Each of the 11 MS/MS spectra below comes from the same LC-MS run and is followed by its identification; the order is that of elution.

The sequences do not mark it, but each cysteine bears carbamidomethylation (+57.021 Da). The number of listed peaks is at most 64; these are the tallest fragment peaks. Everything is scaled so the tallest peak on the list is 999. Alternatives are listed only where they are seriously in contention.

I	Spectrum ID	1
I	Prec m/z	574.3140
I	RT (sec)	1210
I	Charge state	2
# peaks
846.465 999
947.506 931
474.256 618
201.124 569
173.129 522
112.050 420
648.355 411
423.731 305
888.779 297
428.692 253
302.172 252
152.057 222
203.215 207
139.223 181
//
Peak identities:
y6: 648.355
y8: 846.465
y8++: 423.731
y9: 947.506
y9++: 474.256
b2: 201.124
b3: 302.172
a2: 173.129
Matches:
#1 TVTPTPTTTTK, probability 90%
Monoisotopic mass: 1146.6132 Da
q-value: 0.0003
Protein: DUF7507 domain-containing protein (FEAC_09300, A0A0D8FVB6)

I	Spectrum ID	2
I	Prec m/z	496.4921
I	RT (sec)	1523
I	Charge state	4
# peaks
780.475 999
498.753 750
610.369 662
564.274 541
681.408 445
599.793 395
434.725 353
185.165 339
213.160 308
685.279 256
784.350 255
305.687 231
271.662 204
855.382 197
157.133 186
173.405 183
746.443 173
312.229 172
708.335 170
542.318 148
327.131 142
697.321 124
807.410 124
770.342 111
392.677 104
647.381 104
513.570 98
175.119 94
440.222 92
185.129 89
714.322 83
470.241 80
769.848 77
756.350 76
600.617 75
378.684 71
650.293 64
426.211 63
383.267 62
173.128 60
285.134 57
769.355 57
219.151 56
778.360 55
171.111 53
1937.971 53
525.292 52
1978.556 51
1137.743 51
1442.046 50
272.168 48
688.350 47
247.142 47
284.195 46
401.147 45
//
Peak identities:
y1: 175.119
y10++: 650.293
y11++: 714.322
y12++: 778.360
b2: 185.129
y12-H2O++: 769.355
y12-NH3++: 769.848
a2: 157.133
y12-NH3++ isotope: 770.342
Matches:
#1 ALSGVQQFSHFQEHPDR, probability 90%
Monoisotopic mass: 1981.9395 Da
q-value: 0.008
Protein: ER-bound oxygenase mpaB/mpaB'/Rubber oxygenase catalytic domain-containing protein (FEAC_25090, A0A0D8FU16)

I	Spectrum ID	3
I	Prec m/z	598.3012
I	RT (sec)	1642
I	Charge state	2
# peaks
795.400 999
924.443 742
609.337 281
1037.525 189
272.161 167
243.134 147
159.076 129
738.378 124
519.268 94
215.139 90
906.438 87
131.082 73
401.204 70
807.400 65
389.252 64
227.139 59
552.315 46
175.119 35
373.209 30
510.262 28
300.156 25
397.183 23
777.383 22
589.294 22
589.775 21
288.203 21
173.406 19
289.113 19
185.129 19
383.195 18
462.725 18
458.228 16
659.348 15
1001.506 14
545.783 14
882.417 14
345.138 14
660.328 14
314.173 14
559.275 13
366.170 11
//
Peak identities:
y1: 175.119
y2: 288.203
y3: 389.252
y4: 552.315
y5: 609.337
y6: 738.378
y7: 795.400
y8: 924.443
y8++: 462.725
y9: 1037.525
y9++: 519.268
b2: 159.076
b3: 272.161
b4: 401.204
b5: 458.228
y7-H2O: 777.383
y8-H2O: 906.438
y9-H2O++: 510.262
y10-H2O++: 545.783
b4-H2O: 383.195
a2: 131.082
a4: 373.209
precursor-H2O++: 589.294
internal-AL: 185.129
internal-TI: 215.139
internal-LE: 243.134
internal-LEG: 300.156
internal-ALE: 314.173
Matches:
#1 SALEGEGYTIR, probability 99%
Monoisotopic mass: 1194.5881 Da
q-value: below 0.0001
Protein: Probable transcriptional regulatory protein FEAC_02710 (FEAC_02710, A0A0D8FY58)

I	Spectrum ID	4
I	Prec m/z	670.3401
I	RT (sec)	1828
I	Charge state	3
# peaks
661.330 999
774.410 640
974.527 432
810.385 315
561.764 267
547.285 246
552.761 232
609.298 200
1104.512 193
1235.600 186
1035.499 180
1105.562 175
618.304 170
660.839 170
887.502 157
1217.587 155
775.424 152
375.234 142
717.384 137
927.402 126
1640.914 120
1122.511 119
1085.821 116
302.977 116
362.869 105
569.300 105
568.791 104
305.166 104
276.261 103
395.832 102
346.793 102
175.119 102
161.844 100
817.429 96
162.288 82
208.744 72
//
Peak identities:
y1: 175.119
y3: 375.234
y5: 547.285
y6: 661.330
y7: 774.410
y8: 887.502
y9: 974.527
b8: 810.385
b10: 1035.499
b11: 1122.511
b11++: 561.764
b12: 1235.600
b12++: 618.304
b11-H2O: 1104.512
b11-H2O++: 552.761
b12-H2O: 1217.587
b12-H2O++: 609.298
Matches:
#1 SSQVGHVDPQSLINGDSLR, probability 90%
Monoisotopic mass: 2007.9974 Da
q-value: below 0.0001
Protein: Acetyl-coenzyme A synthetase (acsA3, A0A0D8FSF9)

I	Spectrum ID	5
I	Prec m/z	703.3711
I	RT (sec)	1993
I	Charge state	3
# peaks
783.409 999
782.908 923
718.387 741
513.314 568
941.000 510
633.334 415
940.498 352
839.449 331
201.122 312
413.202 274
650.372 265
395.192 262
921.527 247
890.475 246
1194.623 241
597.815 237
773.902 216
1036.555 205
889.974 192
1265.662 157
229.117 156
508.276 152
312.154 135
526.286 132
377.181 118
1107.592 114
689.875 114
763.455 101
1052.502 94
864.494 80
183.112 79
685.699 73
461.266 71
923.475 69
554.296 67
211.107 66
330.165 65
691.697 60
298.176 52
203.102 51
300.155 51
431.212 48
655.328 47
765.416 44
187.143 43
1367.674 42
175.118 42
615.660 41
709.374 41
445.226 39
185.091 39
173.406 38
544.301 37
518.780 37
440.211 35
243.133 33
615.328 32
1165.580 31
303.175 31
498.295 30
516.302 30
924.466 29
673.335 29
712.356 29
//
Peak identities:
y1: 175.118
y2: 303.175
y4: 513.314
y5: 650.372
y6: 763.455
y8: 921.527
y8++: 461.266
y9: 1036.555
y9++: 518.780
y10: 1107.592
y10++: 554.296
y11: 1194.623
y11++: 597.815
y12: 1265.662
y12++: 633.334
y13++: 689.875
y14++: 718.387
y15++: 782.908
y16++: 839.449
y17++: 889.974
y18++: 940.498
b2: 229.117
b3: 330.165
b4: 431.212
b5: 544.301
b6: 673.335
y14-H2O++: 709.374
y15-H2O++: 773.902
b2-H2O: 211.107
b3-H2O: 312.154
b4-H2O: 413.202
b5-H2O: 526.286
b6-H2O: 655.328
b7-H2O: 712.356
a2: 201.122
a5: 516.302
internal-TT-H2O: 185.091
internal-TT: 203.102
internal-IE: 243.133
internal-IEG: 300.155
internal-TTIE: 445.226
y15++ isotope: 783.409
y17++ isotope: 890.475
y18++ isotope: 941.000
Matches:
#1 EVTTIEGLASADGTLHPLQR, probability 99%
Monoisotopic mass: 2107.0909 Da
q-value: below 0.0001
Protein: Carbon monoxide dehydrogenase small chain (coxS, A0A0D8FWN7)

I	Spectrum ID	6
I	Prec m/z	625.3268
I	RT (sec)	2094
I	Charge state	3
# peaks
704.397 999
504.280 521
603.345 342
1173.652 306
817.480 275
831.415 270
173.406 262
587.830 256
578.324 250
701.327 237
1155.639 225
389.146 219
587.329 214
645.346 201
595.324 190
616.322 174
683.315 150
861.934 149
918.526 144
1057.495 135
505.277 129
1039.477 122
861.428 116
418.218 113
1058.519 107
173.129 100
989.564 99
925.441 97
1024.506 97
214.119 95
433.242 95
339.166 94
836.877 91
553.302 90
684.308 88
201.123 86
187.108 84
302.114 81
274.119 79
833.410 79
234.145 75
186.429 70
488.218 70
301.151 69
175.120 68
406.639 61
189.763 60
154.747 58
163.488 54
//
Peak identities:
y2: 234.145
y4: 433.242
y5: 504.280
y6: 603.345
y7: 704.397
y8: 817.480
y9: 918.526
y10: 989.564
y12: 1173.652
y12++: 587.329
b3: 214.119
b4: 301.151
b7: 701.327
b11: 1057.495
y12-H2O: 1155.639
y12-H2O++: 578.324
b7-H2O: 683.315
b11-H2O: 1039.477
internal-TV-CO: 173.129
internal-VS: 187.108
internal-TV: 201.123
internal-SW: 274.119
internal-WD: 302.114
internal-SWD: 389.146
internal-VSWD: 488.218
y12++ isotope: 587.830
Matches:
#1 GGVSWDVPSATLTVAQASK, probability 99%
Monoisotopic mass: 1872.9581 Da
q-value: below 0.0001
Protein: Protein-export membrane protein SecF (secF, A0A0D8FY72)

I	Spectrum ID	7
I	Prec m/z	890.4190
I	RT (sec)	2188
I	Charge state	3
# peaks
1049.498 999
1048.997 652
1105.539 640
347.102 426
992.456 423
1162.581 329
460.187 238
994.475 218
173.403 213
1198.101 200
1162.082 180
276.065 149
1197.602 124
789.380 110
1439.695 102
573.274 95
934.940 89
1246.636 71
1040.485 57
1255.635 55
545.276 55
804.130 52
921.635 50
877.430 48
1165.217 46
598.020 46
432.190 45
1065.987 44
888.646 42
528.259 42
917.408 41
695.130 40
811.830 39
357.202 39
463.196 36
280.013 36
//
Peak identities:
y8: 994.475
y12: 1439.695
y15++: 877.430
y16++: 934.940
y17++: 992.456
y18++: 1048.997
y19++: 1105.539
y20++: 1162.082
y21++: 1197.602
b2: 276.065
b3: 347.102
b4: 460.187
b5: 573.274
y18-NH3++: 1040.485
a4: 432.190
a5: 545.276
y18++ isotope: 1049.498
y20++ isotope: 1162.581
y21++ isotope: 1198.101
Matches:
#1 CDALLLDDNSISETKPYMEIGER, probability 90%
Monoisotopic mass: 2668.2360 Da
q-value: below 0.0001
Protein: FeS cluster assembly protein SufB (sufB, A0A0D8FY05)

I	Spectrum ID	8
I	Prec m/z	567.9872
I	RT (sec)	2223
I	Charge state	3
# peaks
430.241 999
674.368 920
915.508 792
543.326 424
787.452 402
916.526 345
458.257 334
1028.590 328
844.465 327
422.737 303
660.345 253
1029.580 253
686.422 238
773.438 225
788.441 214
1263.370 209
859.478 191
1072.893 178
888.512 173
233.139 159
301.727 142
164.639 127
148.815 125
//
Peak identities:
y4: 430.241
y5: 543.326
y6: 674.368
y7: 787.452
b6: 660.345
b7: 773.438
b8: 844.465
b8++: 422.737
b9: 915.508
b9++: 458.257
b10: 1028.590
Matches:
#1 YRPSGVLAAIMLPSAR, probability 90%
Monoisotopic mass: 1700.9396 Da
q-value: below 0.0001
Protein: Uncharacterized protein (FEAC_15850, A0A0D8FU46)

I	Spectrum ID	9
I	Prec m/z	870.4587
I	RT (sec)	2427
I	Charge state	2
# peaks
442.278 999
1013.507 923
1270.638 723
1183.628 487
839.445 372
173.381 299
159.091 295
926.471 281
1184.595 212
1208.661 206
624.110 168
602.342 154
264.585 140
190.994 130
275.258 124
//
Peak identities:
y4: 442.278
y8: 839.445
y9: 926.471
y10: 1013.507
y13: 1270.638
b12: 1183.628
imm W: 159.091
Matches:
#1 VAWLSGISSPNADPGLR, probability 90%
Monoisotopic mass: 1738.9002 Da
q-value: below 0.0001
Protein: Calcineurin-like phosphoesterase (FEAC_19880, A0A0D8FSK5)

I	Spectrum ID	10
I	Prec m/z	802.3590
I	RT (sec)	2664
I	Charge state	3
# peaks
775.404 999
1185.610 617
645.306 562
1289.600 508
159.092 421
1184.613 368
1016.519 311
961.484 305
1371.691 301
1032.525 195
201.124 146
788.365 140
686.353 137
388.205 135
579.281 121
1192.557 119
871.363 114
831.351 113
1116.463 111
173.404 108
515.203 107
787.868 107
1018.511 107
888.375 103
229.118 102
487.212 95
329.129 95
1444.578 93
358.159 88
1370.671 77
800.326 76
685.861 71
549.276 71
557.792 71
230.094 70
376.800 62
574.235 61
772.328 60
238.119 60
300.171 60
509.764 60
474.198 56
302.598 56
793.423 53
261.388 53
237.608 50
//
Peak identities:
y5: 579.281
y7: 775.404
y7++: 388.205
y8: 961.484
y9: 1032.525
y10: 1192.557
y11: 1289.600
y11++: 645.306
y14++: 787.868
b2: 229.118
b3: 358.159
b5: 574.235
b7: 831.351
b8: 888.375
b10: 1116.463
b13: 1444.578
a2: 201.124
internal-PCA: 329.129
internal-SEWA: 474.198
imm W: 159.092
y14++ isotope: 788.365
Matches:
#1 DLESEWAGPMPCAWPVTAEMK, probability 99%
Monoisotopic mass: 2404.0538 Da
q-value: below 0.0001
Protein: Carbon monoxide dehydrogenase large chain (cutL1, A0A0D8FW69)

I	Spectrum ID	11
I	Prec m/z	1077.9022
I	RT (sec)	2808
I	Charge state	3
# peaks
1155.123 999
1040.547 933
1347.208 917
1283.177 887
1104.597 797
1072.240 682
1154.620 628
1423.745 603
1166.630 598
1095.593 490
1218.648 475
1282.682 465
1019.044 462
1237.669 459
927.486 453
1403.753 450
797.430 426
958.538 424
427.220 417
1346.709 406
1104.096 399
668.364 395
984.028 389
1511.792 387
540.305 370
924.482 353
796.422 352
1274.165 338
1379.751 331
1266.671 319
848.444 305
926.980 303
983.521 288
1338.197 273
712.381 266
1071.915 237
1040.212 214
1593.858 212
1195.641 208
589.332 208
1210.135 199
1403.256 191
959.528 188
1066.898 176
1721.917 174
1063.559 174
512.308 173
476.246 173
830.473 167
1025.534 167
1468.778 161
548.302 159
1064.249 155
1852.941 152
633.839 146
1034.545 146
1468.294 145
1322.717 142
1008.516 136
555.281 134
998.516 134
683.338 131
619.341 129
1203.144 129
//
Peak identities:
y4: 476.246
y5: 589.332
y7: 830.473
y8: 958.538
y9: 1095.593
y9++: 548.302
y10: 1166.630
y11: 1237.669
y11++: 619.341
y12: 1423.745
y12++: 712.381
y14: 1593.858
y14++: 797.430
y15: 1721.917
y16: 1852.941
y16++: 926.980
y17++: 983.521
y18++: 1019.044
y20++: 1104.096
y21++: 1154.620
y22++: 1218.648
y23++: 1282.682
y24++: 1346.709
y25++: 1403.256
y28+++: 1040.212
b4: 427.220
b5: 540.305
b6: 668.364
b7: 796.422
b8: 924.482
b9: 1025.534
b11: 1195.641
b12: 1266.671
b13: 1379.751
y22-NH3++: 1210.135
y23-NH3++: 1274.165
y24-NH3++: 1338.197
a5: 512.308
precursor-H2O+++: 1071.915
precursor-NH3+++: 1072.240
internal-PSELQ: 555.281
internal-PSELQQ: 683.338
y16++ isotope: 927.486
y17++ isotope: 984.028
y20++ isotope: 1104.597
y21++ isotope: 1155.123
y23++ isotope: 1283.177
y24++ isotope: 1347.208
y25++ isotope: 1403.753
Matches:
#1 LPSELQQQTGLAIMQGIWAAHQQILATER, probability 98%
Monoisotopic mass: 3230.6870 Da
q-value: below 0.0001
Protein: Transaldolase (tal, A0A0D8FYC5)

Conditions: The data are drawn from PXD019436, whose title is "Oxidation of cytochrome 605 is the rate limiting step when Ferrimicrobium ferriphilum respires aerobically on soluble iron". This one is from Ferrimicrobium acidiphilum DSM 19497. Sample details: strain: DSM 19497; material: cells. Digestion: trypsin. MS instrument: Orbitrap Fusion | fragmentation: HCD.